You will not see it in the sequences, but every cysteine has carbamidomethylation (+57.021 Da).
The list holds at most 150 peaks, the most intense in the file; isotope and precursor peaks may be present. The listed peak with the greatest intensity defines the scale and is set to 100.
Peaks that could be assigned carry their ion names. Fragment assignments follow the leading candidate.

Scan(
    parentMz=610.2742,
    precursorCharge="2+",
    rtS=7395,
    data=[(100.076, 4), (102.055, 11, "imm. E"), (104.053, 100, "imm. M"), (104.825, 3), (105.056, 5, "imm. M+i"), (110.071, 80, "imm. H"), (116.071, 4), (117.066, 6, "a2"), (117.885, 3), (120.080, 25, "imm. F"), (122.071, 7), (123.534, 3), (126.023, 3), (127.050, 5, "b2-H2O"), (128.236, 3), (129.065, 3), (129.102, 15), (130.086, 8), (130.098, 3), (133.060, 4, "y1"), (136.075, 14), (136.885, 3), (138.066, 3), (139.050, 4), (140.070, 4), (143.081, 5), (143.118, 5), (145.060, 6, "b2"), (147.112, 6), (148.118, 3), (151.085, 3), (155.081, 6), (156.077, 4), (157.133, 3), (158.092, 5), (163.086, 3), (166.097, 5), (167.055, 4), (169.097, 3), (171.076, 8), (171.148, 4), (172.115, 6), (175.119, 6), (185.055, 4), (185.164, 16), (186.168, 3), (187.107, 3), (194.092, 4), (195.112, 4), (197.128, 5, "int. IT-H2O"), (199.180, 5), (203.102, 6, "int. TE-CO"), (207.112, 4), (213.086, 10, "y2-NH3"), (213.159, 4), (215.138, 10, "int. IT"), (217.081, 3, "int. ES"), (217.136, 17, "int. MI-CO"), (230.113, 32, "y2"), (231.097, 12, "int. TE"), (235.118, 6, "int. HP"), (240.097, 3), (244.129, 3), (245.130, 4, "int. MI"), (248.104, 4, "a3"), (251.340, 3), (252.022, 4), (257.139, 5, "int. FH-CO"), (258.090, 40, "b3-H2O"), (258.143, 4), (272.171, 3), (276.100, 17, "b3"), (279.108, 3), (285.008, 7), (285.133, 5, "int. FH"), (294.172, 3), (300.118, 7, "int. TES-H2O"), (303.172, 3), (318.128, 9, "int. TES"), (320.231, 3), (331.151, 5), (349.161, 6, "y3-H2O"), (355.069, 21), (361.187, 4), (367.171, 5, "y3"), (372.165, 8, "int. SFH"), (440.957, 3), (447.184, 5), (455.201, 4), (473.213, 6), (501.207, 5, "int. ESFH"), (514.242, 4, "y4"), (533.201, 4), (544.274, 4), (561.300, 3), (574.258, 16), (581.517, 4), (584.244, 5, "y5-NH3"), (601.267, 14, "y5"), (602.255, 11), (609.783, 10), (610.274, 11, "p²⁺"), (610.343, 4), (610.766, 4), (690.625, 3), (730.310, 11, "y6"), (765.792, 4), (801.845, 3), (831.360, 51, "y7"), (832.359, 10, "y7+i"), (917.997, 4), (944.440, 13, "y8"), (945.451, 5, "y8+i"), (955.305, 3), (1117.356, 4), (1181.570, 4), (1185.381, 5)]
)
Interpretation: GSMITESFHPN
Conf.: almost certain
Precursor mass error: -0.1 ppm
Matched intensity: 60%
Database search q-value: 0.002
Protein: Prion-like-, putative (Bma-ketn-1, A0A4E9FQM8)
Protein's organism: Brugia malayi
Order not fixed by the main ion series: G1-S2

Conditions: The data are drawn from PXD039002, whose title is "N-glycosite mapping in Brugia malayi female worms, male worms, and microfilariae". The sample is from Brugia malayi. Sample conditions: material: whole worms; time: adult male; treatment: PNGase F deglycosylation in 18O water; extract: total tryptic peptides (no enrichment). Protein cleavage by trypsin. MS instrument: Q Exactive.